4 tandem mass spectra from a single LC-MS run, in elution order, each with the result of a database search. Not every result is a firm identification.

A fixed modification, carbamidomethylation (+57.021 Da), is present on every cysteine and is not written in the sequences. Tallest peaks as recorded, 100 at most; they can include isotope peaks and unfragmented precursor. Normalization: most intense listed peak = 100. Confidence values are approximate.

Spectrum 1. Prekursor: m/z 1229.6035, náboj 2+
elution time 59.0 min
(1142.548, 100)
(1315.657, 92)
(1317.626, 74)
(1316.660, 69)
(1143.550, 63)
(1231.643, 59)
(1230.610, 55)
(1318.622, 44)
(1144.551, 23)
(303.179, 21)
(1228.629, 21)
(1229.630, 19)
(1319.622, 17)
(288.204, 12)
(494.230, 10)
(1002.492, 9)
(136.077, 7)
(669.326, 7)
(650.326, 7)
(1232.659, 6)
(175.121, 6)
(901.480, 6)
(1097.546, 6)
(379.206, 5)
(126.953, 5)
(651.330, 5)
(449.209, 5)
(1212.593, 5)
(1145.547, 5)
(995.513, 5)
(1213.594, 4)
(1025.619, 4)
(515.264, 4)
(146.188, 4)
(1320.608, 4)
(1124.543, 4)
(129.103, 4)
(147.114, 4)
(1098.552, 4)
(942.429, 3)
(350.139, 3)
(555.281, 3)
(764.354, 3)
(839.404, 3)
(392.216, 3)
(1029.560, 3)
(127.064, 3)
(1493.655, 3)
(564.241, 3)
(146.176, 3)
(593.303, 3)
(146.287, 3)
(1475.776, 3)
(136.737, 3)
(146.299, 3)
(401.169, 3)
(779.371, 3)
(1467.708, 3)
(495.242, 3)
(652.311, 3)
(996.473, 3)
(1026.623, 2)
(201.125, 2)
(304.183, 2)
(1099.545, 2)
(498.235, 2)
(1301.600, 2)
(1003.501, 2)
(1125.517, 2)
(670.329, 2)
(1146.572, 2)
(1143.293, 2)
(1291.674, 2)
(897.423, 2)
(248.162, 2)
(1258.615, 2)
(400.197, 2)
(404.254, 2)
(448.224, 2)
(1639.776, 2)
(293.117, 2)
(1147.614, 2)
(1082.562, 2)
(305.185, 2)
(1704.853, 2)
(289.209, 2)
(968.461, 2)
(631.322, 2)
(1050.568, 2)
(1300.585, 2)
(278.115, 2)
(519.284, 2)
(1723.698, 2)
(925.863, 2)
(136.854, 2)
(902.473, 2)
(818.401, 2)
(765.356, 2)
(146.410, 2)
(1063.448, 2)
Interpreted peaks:
| m/z | ion |
|---|---|
| 147.114 | y1 |
| 248.162 | y2 |
| 379.206 | y3 |
| 494.230 | y4 |
| 593.303 | y5 |
| 650.326 | y6 |
| 779.371 | y7 |
| 942.429 | y8 |
| 1142.548 | y10 |
| 129.103 | y1-H2O |
| 1124.543 | y10-H2O |
| 1125.517 | y10-NH3 |
| 1097.546 | y19-H2O^2 |
| 1146.572 | b20-H2O^2 |
| 350.139 | YEG internal |
| 401.169 | EGVD internal |
| 449.209 | YEGV internal |
| 136.077 | immonium Y |
| 651.330 | y6 13C |
| 1143.550 | y10 13C |
| 1144.551 | y10 13C2 |
| 1145.547 | y10 13C3 |
Rank 1: EDTLKLN(+0.98)DEVRSLYEGVDMTK selected as M+2, 35% or EDTLKLNDEVRSLYEGVDMTK selected as M+3, 5% or other, 60%
Deamidation and a 13C precursor both add about 1 Da.
Neutral mass: 2457.192 Da (M+2 peak)

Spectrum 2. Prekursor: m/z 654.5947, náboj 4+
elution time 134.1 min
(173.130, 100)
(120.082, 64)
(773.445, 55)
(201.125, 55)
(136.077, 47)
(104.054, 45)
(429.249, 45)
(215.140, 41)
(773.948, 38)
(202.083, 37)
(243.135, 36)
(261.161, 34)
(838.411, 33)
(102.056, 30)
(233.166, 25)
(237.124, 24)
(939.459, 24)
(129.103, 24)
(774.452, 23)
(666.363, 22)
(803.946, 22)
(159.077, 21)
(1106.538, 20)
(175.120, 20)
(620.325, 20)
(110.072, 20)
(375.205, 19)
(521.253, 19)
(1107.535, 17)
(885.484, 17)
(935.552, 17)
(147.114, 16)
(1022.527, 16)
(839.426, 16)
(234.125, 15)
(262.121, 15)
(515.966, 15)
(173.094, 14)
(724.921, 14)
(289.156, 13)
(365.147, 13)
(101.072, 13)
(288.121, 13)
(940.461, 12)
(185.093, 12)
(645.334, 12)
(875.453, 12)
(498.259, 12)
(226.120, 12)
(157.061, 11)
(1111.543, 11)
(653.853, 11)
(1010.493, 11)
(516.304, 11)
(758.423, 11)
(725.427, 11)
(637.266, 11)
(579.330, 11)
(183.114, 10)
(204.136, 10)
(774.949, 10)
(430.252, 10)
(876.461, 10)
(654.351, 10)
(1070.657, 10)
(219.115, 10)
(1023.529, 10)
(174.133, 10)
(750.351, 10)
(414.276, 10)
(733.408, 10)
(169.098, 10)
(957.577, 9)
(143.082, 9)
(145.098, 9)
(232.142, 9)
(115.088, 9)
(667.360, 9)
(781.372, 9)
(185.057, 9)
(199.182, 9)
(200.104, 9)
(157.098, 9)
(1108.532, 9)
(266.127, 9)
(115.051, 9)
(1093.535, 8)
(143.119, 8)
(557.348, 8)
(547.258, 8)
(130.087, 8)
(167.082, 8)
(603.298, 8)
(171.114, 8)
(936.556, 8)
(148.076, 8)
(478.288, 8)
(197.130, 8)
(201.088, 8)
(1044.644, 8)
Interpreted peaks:
| m/z | ion |
|---|---|
| 147.114 | y1 |
| 204.136 | y2 |
| 429.249 | y4 |
| 557.348 | y5 |
| 935.552 | y8 |
| 724.921 | y13^2 |
| 773.445 | y14^2 |
| 515.966 | y14^3 |
| 202.083 | b2 |
| 365.147 | b3 |
| 129.103 | y1-H2O |
| 130.087 | y1-NH3 |
| 185.057 | b2-NH3 |
| 498.259 | PSLEA internal |
| 101.072 | immonium Q |
| 102.056 | immonium E |
| 104.054 | immonium M |
| 110.072 | immonium H |
| 136.077 | immonium Y |
| 430.252 | y4 13C |
| 516.304 | y14^3 13C |
| 725.427 | y13^2 13C |
| 773.948 | y14^2 13C |
| 774.452 | y14^2 13C2 |
| 774.949 | y14^2 13C3 |
| 936.556 | y8 13C |
Rank 1: SNYMSLLEMPSLEAIHQLKPQGK selected as M+1, 90%
PTMs: none | Chemical formula: C115H188N30O35S2 | From protein: 5-formyltetrahydrofolate cyclo-ligase (CAALFM_C102020WA, Q59TA8) | Neutral mass: 2614.350 Da (M+1 peak)

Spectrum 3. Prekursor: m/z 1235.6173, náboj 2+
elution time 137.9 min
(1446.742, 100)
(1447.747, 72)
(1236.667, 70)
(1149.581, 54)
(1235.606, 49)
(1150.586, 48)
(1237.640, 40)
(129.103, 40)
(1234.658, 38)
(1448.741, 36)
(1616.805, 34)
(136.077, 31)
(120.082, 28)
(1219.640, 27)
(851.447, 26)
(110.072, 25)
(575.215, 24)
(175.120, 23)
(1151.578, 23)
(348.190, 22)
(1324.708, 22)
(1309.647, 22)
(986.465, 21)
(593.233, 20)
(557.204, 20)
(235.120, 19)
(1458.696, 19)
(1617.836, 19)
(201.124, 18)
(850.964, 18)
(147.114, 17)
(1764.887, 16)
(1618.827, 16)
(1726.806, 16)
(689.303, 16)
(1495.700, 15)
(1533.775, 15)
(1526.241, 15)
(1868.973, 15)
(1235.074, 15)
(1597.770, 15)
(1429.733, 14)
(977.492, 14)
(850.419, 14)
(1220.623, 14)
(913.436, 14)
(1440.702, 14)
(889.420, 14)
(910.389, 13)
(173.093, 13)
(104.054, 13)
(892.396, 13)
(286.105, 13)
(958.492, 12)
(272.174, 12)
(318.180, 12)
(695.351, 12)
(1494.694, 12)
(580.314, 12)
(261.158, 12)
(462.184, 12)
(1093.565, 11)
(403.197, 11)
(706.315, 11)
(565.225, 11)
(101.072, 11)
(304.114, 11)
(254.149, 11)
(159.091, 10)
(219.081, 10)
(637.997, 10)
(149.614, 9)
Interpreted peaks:
| m/z | ion |
|---|---|
| 147.114 | y1 |
| 261.158 | y2 |
| 348.190 | y3 |
| 1149.581 | y9 |
| 1446.742 | y12 |
| 304.114 | b3 |
| 462.184 | b5 |
| 593.233 | b6 |
| 706.315 | b7 |
| 910.389 | b9 |
| 129.103 | y1-H2O |
| 1429.733 | y12-NH3 |
| 286.105 | b3-H2O |
| 575.215 | b6-H2O |
| 892.396 | b9-H2O |
| 850.419 | b16-H2O^2 |
| 695.351 | PSLPHY internal |
| 101.072 | immonium Q |
| 104.054 | immonium M |
| 110.072 | immonium H |
| 120.082 | immonium F |
| 136.077 | immonium Y |
| 1150.586 | y9 13C |
| 1447.747 | y12 13C |
| 1448.741 | y12 13C2 |
Rank 1: SDTASMLFGLPSLPHYQYLSNK selected as M+1, 90%
PTMs: none | Chemical formula: C112H169N27O34S | From protein: Skg3/CAF120-like PH-like domain-containing protein (CAALFM_C203020CA, Q5A0L2) | Neutral mass: 2469.220 Da (M+1 peak)

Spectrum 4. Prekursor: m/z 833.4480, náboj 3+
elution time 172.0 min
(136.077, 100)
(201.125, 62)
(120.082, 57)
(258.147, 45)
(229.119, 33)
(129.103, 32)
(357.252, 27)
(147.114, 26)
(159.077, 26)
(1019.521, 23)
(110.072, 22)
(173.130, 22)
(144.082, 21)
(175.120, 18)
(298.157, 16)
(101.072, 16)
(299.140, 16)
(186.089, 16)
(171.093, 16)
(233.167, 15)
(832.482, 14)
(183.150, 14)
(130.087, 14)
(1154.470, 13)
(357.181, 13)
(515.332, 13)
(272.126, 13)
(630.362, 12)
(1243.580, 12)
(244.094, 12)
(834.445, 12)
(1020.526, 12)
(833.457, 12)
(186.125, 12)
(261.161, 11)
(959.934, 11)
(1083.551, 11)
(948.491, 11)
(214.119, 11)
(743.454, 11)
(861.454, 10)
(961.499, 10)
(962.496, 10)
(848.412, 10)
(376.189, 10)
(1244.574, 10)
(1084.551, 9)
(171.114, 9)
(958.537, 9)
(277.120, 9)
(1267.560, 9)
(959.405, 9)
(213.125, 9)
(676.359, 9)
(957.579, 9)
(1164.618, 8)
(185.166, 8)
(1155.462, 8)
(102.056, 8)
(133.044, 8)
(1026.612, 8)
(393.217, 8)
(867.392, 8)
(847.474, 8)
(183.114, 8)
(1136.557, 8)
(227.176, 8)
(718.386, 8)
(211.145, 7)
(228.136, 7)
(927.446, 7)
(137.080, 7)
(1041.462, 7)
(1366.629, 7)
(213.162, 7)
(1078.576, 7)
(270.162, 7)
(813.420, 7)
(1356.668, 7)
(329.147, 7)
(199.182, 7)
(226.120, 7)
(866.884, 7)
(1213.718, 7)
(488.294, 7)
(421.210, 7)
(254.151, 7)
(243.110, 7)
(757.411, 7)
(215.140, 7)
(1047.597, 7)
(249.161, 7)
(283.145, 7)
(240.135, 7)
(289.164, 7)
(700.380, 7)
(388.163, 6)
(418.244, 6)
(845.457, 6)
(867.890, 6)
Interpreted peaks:
| m/z | ion |
|---|---|
| 175.120 | y1 |
| 289.164 | y2 |
| 515.332 | y4 |
| 630.362 | y5 |
| 743.454 | y6 |
| 957.579 | y8 |
| 1078.576 | y18^2 |
| 229.119 | b2 |
| 201.125 | a2 |
| 101.072 | immonium Q |
| 102.056 | immonium E |
Rank 1: DLLDQLVNEENKETLLDLINR selected as M+1, 85% or other, 15%
PTMs: none | Chemical formula: C107H181N29O39 | From protein: Utp8p (UTP8, A0A1D8PIX3) | Neutral mass: 2497.322 Da (M+1 peak)

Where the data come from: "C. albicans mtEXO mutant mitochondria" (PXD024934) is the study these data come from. The sample under study is from Candida albicans. Peptides were generated by digestion with trypsin. Peptides were fragmented with HCD and the spectra were recorded on LTQ Orbitrap Elite.